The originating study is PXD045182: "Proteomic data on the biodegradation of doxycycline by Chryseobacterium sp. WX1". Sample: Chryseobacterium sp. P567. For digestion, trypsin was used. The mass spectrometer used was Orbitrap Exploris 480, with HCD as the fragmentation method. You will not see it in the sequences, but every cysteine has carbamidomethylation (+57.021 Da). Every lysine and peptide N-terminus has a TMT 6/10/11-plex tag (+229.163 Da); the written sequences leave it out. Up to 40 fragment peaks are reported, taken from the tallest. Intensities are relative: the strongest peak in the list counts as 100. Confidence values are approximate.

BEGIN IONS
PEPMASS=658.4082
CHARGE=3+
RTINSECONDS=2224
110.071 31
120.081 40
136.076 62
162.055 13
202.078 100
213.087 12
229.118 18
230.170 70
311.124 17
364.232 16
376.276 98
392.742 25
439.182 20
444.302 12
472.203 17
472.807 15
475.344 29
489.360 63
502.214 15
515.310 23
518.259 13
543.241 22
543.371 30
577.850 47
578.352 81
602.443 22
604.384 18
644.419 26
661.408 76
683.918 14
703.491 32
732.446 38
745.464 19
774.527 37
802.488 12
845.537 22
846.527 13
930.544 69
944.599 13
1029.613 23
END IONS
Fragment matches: y1 = 376.28 | y2 = 475.34 | y3 = 604.38 | y4 = 661.41 | y5 = 732.45 | y6 = 845.54 | y7 = 944.60 | y7(2+) = 472.81 | b2 = 444.30 | b3 = 543.37 | b4 = 644.42 | b5 = 745.46 | b6 = 802.49 | b7 = 930.54 | b8 = 1029.61 | y9-NH3(2+) = 577.85 | int(EV) = 229.12 | intact tag = 230.17
Possible sequences:
* TLVTTGQVVLAGEVK | 0.99
PTMs: only the fixed ones | Molecular formula: C83[13C]8H159N19[15N]2O26 | Monoisotopic mass: 1972.1974 Da | Intensity explained: 48% | Backbone bonds with an ion: 13 of 14 | Cleavage: one end was not made by the enzyme